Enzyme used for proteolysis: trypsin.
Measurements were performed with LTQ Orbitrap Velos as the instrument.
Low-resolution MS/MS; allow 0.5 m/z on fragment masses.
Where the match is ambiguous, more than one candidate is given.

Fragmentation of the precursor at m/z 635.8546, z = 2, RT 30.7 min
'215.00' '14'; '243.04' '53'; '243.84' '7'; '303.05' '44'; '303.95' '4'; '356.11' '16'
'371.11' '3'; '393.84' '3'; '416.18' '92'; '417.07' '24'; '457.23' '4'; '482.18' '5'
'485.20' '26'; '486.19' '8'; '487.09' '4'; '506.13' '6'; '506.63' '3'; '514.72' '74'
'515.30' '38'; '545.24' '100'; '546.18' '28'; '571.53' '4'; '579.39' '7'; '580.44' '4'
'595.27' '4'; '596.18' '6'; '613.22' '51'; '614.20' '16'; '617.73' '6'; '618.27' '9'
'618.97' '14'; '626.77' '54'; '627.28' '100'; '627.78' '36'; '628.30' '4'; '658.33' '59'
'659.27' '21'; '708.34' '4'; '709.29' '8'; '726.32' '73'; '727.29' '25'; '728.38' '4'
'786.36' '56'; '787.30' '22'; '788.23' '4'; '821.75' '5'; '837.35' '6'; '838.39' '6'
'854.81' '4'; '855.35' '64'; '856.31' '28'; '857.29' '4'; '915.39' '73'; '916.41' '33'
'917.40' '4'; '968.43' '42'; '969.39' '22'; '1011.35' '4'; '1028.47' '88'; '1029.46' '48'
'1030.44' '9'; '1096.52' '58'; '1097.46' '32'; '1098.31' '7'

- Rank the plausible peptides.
  LEIEQLELQR
Assignment confidence: 99%

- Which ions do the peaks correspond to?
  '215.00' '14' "a(2)"; '243.04' '53' "b(2)"; '243.84' '7' "none"; '303.05' '44' "y(2)"; '303.95' '4' "none"; '356.11' '16' "b(3)"
'371.11' '3' "none"; '393.84' '3' "y(6)++"; '416.18' '92' "y(3)"; '417.07' '24' "y(3) isotope"; '457.23' '4' "a(4)"; '482.18' '5' "none"
'485.20' '26' "b(4)"; '486.19' '8' "b(4) isotope"; '487.09' '4' "none"; '506.13' '6' "none"; '506.63' '3' "none"; '514.72' '74' "y(8)++"
'515.30' '38' "none"; '545.24' '100' "y(4)"; '546.18' '28' "y(4) isotope"; '571.53' '4' "none"; '579.39' '7' "y(9)++"; '580.44' '4' "none"
'595.27' '4' "b(5)-H2O"; '596.18' '6' "b(5)-NH3"; '613.22' '51' "b(5)"; '614.20' '16' "b(5) isotope"; '617.73' '6' "none"; '618.27' '9' "none"
'618.97' '14' "none"; '626.77' '54' "p-H2O++"; '627.28' '100' "none"; '627.78' '36' "none"; '628.30' '4' "none"; '658.33' '59' "y(5)"
'659.27' '21' "y(5) isotope"; '708.34' '4' "b(6)-H2O"; '709.29' '8' "b(6)-NH3"; '726.32' '73' "b(6)"; '727.29' '25' "b(6) isotope"; '728.38' '4' "none"
'786.36' '56' "y(6)"; '787.30' '22' "y(6) isotope"; '788.23' '4' "none"; '821.75' '5' "none"; '837.35' '6' "b(7)-H2O"; '838.39' '6' "none"
'854.81' '4' "none"; '855.35' '64' "b(7)"; '856.31' '28' "b(7) isotope"; '857.29' '4' "none"; '915.39' '73' "y(7)"; '916.41' '33' "y(7) isotope"
'917.40' '4' "none"; '968.43' '42' "b(8)"; '969.39' '22' "b(8) isotope"; '1011.35' '4' "none"; '1028.47' '88' "y(8)"; '1029.46' '48' "y(8) isotope"
'1030.44' '9' "none"; '1096.52' '58' "b(9)"; '1097.46' '32' "b(9) isotope"; '1098.31' '7' "none"

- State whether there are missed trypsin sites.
  None were missed.